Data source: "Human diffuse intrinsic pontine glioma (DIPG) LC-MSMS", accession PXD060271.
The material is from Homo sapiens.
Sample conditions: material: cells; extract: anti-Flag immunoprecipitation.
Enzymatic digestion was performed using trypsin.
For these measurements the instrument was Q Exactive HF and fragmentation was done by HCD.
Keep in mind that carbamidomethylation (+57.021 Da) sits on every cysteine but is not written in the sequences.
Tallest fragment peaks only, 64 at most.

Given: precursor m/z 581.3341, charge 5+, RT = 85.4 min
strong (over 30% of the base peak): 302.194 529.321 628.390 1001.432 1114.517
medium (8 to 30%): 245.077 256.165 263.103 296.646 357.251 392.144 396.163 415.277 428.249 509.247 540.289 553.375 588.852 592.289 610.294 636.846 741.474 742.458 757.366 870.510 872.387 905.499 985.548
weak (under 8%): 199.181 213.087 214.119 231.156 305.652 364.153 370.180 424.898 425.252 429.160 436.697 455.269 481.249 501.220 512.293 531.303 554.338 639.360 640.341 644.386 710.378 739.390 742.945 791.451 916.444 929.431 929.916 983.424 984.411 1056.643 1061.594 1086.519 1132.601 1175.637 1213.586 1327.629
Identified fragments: 357.251 (y3) | 424.898 (y11^3) | 425.252 (b12^3) | 428.249 (b4) | 553.375 (y5) | 588.852 (b11^2) | 636.846 (y11^2) | 640.341 (b6) | 710.378 (y12^2) | 739.390 (b7) | 742.458 (b14^2) | 1175.637 (y10)
Ranked matches: {"GEKLPDVVLKPPPLFPDTDYKPVPLK": 0.90}
Molecular formula: C139H220N30O37
Error: +2.9 ppm
From protein: DNA-directed RNA polymerase III subunit RPC7 (POLR3G, O15318)
Position in protein: 24-49